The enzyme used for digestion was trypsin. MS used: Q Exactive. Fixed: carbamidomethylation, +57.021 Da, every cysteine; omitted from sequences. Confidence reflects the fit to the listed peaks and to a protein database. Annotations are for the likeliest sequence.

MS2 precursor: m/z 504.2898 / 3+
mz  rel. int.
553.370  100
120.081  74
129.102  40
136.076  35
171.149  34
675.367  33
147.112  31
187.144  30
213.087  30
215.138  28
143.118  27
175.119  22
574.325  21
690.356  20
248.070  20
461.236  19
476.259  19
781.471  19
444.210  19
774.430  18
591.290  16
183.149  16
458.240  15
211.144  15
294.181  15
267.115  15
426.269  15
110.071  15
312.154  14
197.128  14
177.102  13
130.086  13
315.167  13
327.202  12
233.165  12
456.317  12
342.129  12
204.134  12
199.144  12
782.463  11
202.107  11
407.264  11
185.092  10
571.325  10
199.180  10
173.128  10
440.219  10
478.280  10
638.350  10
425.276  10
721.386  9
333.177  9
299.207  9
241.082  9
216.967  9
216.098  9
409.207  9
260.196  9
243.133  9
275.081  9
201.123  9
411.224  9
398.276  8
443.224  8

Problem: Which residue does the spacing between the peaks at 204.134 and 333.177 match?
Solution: Taking the difference yields 129.043, in agreement with glutamate (E), residue mass 129.043.

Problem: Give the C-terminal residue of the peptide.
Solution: Lysine [K].

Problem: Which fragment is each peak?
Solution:
129.102 y1-H2O
130.086 y1-NH3
147.112 y1
171.149 a2
199.144 b2
204.134 y2
312.154 internal-PDV
315.167 y3-H2O
327.202 internal-VGGL
333.177 y3
398.276 a5
411.224 internal-PDVV
426.269 b5
443.224 y4-H2O
444.210 y4-NH3
461.236 y4
574.325 y5
638.350 b7
675.367 y6
774.430 y7

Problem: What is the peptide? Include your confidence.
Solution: VVGGLPDVVTIQEGK (prob. 99%)

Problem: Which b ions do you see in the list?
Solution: b2, b5 and b7.